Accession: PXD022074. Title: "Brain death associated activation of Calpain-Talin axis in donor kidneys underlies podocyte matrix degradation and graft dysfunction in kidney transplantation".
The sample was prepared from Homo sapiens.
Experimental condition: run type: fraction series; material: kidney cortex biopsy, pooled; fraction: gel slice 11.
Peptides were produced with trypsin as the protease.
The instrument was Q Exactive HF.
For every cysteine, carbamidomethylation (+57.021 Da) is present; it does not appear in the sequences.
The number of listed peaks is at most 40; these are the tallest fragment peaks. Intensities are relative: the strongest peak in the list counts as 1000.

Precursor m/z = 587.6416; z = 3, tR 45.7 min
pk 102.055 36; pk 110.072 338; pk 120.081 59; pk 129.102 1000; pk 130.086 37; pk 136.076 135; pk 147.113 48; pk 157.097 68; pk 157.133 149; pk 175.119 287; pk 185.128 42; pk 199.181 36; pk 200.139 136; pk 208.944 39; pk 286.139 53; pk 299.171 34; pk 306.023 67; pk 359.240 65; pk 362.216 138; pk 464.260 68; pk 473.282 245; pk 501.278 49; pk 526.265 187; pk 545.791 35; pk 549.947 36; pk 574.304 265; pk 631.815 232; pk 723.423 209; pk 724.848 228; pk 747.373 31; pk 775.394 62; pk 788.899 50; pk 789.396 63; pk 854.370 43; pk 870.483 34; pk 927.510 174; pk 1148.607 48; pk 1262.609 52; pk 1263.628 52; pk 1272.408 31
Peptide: LAKGEN[Deamidated]GYGFHLNAIR (99%)
Elemental formula: C79H121N23O23
Explained intensity: 66%
Explained peaks: 102.055 (immonium E) | 110.072 (immonium H) | 120.081 (immonium F) | 136.076 (immonium Y) | 157.133 (a2) | 175.119 (y1) | 185.128 (b2) | 200.139 (int. AK) | 299.171 (int. LNA) | 359.240 (y3) | 362.216 (y6^2+) | 464.260 (y8^2+) | 473.282 (y4) | 526.265 (y14^3+) | 545.791 (y9^2+) | 549.947 (y15^3+) | 574.304 (y10^2+) | 631.815 (y11^2+) | 723.423 (y6) | 724.848 (y13^2+) | 788.899 (y14^2+) | 789.396 (y14^2+ M+1) | 870.483 (y7) | 927.510 (y8) | 1262.609 (y11)